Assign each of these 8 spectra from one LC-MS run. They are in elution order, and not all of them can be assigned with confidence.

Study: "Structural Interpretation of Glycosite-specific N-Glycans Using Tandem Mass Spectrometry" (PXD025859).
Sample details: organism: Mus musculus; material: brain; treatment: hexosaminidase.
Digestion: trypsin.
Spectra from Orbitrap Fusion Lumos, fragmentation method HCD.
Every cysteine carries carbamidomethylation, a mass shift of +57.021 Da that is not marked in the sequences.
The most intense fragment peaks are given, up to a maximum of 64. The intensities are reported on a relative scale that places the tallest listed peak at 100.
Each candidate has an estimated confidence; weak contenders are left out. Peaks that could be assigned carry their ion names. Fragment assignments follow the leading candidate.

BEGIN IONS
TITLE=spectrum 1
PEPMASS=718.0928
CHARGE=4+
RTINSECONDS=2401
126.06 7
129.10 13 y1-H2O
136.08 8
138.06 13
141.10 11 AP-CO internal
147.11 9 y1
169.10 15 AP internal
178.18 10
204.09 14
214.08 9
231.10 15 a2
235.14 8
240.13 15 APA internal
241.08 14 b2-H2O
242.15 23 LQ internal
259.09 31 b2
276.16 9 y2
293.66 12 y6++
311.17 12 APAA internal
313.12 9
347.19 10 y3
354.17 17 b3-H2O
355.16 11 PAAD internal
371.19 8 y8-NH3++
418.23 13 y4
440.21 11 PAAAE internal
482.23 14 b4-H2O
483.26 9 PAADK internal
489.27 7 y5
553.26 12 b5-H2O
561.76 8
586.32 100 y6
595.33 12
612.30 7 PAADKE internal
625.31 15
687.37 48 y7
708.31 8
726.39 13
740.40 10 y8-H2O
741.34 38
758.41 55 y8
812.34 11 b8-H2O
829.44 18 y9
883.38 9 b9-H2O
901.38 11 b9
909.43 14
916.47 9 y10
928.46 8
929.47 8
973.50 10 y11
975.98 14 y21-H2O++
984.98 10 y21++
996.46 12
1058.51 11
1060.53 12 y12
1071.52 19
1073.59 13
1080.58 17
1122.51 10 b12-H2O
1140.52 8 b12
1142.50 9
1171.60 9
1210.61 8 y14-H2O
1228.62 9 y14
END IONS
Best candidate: EELQAN[+0.9840]GSAPAADKEEPASGSAATPAAAEK 0.95

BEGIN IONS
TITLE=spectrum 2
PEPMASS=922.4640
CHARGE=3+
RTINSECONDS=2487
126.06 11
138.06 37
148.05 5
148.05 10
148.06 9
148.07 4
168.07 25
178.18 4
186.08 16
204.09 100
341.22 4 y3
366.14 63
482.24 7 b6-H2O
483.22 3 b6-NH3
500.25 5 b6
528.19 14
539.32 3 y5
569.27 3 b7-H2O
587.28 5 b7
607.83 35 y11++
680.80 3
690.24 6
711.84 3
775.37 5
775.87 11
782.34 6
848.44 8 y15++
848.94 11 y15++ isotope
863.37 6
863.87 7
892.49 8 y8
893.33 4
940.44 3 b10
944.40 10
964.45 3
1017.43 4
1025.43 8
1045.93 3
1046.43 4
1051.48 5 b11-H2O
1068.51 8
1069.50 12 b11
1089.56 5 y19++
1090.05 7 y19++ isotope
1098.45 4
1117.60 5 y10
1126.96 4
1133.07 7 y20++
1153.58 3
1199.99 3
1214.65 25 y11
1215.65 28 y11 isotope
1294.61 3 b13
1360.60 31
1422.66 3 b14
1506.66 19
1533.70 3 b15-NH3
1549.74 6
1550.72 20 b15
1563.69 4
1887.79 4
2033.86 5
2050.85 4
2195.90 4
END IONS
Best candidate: GSGVAQSPQQQ[+0.9840]PQQQPPQPQQPTPPK selected as M+1 0.90

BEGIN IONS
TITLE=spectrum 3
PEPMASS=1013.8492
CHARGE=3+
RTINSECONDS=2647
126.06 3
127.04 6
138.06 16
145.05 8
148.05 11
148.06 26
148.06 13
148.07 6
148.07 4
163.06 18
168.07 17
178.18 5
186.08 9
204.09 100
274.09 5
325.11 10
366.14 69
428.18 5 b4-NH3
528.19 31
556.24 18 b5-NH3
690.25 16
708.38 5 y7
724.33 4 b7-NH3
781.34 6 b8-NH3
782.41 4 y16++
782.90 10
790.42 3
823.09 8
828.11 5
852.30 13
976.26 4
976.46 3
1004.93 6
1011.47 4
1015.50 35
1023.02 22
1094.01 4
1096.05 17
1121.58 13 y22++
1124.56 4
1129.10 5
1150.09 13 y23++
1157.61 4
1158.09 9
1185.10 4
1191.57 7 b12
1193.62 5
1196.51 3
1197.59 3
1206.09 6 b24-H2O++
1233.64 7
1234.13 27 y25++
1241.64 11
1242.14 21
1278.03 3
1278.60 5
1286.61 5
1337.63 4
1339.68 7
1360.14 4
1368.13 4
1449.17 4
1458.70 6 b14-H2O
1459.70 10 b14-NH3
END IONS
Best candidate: QTSQQPAGPPAQQ[+0.9840]RPPPQGGPPQPGPGPQR 0.20; alternatively QTSQQPAGPPAQ[+0.9840]QRPPPQGGPPQPGPGPQR 0.15; alternatively QTSQQPAGPPAQQRPPPQ[+0.9840]GGPPQPGPGPQR 0.10; alternatively QTSQQPAGPPAQQRPPPQGGPPQ[+0.9840]PGPGPQR 0.05
These differ only in where the modification sits.

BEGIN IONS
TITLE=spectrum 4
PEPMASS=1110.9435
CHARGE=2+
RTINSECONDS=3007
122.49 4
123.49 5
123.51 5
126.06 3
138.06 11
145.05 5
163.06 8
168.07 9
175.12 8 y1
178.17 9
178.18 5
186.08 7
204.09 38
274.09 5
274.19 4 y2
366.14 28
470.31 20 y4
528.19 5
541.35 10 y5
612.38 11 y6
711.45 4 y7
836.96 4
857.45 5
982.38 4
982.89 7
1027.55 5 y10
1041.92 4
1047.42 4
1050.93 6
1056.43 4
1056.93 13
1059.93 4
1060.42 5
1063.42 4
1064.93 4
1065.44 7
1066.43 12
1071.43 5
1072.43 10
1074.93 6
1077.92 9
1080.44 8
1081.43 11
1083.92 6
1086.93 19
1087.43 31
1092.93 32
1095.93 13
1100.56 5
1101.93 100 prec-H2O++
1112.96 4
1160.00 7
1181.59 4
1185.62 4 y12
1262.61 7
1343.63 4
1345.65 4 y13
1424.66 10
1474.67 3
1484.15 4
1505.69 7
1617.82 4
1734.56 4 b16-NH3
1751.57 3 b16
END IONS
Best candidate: EQSGEYECSASNDVAAPVVR with an iron(III) ion in place of three protons (+52.911 Da); the site is not settled 0.90

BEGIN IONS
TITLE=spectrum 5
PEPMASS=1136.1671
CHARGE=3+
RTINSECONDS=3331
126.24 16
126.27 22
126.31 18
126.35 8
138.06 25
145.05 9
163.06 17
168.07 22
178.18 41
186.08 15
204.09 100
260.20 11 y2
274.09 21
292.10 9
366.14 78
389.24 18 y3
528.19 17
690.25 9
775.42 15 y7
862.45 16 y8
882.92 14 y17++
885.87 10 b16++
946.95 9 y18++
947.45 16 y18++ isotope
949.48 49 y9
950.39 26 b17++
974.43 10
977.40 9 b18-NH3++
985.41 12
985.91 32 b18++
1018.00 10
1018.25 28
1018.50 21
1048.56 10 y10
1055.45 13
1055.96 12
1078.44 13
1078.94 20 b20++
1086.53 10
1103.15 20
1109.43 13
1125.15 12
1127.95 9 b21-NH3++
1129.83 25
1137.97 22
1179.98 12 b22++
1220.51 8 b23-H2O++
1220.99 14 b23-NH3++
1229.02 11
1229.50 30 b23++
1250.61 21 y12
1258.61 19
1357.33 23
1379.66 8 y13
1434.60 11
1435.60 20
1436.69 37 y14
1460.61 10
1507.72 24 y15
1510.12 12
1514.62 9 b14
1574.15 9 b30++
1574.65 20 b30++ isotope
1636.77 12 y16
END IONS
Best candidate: GQDN[+0.9840]QDSSHQESSLQQEAGEDSVSSGETVELK 0.30; alternatively GQ[+0.9840]DNQDSSHQESSLQQEAGEDSVSSGETVELK 0.20; alternatively GQDNQ[+0.9840]DSSHQESSLQQEAGEDSVSSGETVELK 0.20; alternatively GQDNQDSSHQ[+0.9840]ESSLQQEAGEDSVSSGETVELK 0.15
These differ only in where the modification sits.

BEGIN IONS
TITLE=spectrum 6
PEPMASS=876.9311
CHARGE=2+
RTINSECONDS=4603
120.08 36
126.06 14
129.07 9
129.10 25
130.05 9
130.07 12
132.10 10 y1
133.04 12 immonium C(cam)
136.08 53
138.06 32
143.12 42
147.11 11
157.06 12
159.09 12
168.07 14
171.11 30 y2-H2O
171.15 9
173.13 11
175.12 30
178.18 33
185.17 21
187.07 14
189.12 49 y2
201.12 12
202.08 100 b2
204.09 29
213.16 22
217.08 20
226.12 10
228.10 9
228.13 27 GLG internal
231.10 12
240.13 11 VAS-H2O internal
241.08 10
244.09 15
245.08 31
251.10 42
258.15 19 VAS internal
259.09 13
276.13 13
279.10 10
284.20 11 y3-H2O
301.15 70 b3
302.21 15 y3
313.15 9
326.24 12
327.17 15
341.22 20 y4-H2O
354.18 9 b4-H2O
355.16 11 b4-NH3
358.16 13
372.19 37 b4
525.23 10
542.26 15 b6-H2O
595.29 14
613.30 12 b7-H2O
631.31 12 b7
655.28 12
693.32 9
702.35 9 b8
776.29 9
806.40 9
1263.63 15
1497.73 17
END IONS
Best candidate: SNVASTAACSSASSLGLGL 0.90

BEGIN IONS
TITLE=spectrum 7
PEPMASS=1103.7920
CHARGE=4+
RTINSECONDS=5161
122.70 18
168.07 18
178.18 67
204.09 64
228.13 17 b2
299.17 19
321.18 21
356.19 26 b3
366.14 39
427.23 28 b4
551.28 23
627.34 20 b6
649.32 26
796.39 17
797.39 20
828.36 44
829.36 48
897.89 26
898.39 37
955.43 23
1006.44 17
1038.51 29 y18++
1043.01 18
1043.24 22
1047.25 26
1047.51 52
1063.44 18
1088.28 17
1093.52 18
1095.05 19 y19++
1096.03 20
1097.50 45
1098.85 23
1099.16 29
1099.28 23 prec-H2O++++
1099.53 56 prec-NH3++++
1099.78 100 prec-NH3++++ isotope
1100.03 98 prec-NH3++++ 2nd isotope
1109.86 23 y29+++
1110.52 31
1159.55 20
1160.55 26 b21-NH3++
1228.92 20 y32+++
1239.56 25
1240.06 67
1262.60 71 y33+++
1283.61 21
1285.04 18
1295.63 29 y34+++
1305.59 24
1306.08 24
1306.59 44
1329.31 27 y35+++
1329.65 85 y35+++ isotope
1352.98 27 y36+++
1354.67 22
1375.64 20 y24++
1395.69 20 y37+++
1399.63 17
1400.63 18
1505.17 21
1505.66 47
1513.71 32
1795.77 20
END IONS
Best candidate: LNQATVTSNRPGLFYGQCSEICGSN[+0.9840]HSFM[+15.9949]PIVLEMVPLK 0.35; alternatively LNQATVTSNRPGLFYGQCSEICGSN[+0.9840]HSFMPIVLEM[+15.9949]VPLK 0.30
These differ only in where the modification sits.

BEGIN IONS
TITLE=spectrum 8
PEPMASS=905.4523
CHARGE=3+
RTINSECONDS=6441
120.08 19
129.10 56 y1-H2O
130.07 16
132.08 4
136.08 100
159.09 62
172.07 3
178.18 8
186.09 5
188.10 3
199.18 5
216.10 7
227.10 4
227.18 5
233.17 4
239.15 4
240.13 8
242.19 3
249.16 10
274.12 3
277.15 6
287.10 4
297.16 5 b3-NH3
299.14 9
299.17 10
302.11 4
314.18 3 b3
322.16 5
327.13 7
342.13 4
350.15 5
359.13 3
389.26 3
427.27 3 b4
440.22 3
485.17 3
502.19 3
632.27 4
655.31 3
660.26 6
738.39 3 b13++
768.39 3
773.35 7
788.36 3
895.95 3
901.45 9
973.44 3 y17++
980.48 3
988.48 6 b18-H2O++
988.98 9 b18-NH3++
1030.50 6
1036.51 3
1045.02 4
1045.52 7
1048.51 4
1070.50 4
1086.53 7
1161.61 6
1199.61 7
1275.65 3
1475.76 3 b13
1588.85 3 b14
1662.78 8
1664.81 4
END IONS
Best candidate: KNAIVRSLPS[+79.9663]VETLGCTSVICSDK 0.20; alternatively KNAIVRSLPSVET[+79.9663]LGCTSVICSDK 0.10; alternatively KNAIVRS[+79.9663]LPSVETLGCTSVICSDK 0.05
These differ only in where the modification sits.